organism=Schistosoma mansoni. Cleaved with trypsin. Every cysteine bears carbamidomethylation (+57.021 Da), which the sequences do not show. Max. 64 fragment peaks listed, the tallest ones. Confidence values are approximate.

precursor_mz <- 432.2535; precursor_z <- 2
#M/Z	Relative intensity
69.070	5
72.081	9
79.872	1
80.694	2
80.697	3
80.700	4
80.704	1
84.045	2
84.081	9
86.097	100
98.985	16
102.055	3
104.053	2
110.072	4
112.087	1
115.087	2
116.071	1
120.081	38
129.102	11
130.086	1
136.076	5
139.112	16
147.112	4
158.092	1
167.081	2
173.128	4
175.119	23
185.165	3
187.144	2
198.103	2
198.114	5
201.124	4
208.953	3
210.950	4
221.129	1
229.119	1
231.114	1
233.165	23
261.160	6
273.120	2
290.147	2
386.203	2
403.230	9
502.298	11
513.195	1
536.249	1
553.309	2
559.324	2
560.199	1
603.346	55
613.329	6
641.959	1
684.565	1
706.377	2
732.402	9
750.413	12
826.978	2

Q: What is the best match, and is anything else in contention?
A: IFTVIDR 99%

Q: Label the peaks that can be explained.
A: {"72.081": "imm(V)", "86.097": "imm(L/I)", "112.087": "imm(R-NH3)", "120.081": "imm(F)", "158.092": "y1-NH3", "173.128": "int(TV-CO)", "175.119": "y1", "201.124": "int(TV)", "229.119": "int(ID)", "233.165": "a2", "261.160": "b2", "273.120": "y2-NH3", "290.147": "y2", "386.203": "y3-NH3", "403.230": "y3", "502.298": "y4", "603.346": "y5", "732.402": "y6-H2O", "750.413": "y6"}

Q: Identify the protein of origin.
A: Smdr2 (A0A3Q0KG70), residues 983 to 989 (not unique: other genes encoding it, 1).

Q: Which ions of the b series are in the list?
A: b2.